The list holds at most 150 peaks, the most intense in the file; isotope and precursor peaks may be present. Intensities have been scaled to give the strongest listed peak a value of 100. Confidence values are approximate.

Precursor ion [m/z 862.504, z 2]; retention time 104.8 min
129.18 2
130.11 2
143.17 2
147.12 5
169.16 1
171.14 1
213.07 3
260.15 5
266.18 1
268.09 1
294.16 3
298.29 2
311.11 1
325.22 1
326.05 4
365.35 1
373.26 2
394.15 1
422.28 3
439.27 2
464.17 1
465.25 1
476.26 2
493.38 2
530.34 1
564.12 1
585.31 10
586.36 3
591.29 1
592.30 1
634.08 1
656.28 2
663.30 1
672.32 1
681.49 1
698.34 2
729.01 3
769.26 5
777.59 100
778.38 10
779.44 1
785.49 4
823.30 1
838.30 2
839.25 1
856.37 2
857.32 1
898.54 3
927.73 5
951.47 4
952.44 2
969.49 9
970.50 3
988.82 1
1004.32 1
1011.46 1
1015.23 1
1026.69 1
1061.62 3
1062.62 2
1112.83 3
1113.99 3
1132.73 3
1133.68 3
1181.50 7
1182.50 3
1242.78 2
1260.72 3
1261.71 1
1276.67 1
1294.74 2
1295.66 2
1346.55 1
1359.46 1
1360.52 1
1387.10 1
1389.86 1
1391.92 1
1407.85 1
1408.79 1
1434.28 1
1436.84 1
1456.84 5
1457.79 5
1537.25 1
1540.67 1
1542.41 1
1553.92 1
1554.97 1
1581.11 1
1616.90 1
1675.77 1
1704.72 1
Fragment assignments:
* 147.12 = y1+
* 260.15 = y2+
* 373.26 = y3+
* 585.31 = y5+
* 785.49 = y7+
* 898.54 = y8+
* 1061.62 = y9+
* 1132.73 = y10+
* 1260.72 = y11+
* 1456.84 = y13+
* 729.01 = y13++
* 777.59 = y14++
* 129.18 = y1-H2O+
* 586.36 = y5+ M+1
* 1062.62 = y9+ M+1
* 1261.71 = y11+ M+1
* 1457.79 = y13+ M+1
Proposed sequence: GLPPVQAYLSIPDIIK
Probability correct: 0.99
Mods: none; Molecular formula: C82H134N18O22; Calculated monoisotopic mass: 1722.9920 Da; Explained intensity: 55%; Backbone bonds with an ion: 11 of 15; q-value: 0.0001; Taxon: Xenopus laevis; Neutral mass: 1722.993 Da; Order taken from the database: G1-L2, P4-V5, S10-I11, P12-D13

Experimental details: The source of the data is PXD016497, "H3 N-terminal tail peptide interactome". Sample organism: Xenopus laevis. The sample: material: egg extract; extract: biotinylated H3.3 N-terminal tail peptide pull-down, streptavidin beads. Digestion of the proteins employed trypsin. Fragment spectra were generated by HCD and measured on Orbitrap Fusion. Fragment m/z values are accurate only to about 0.5.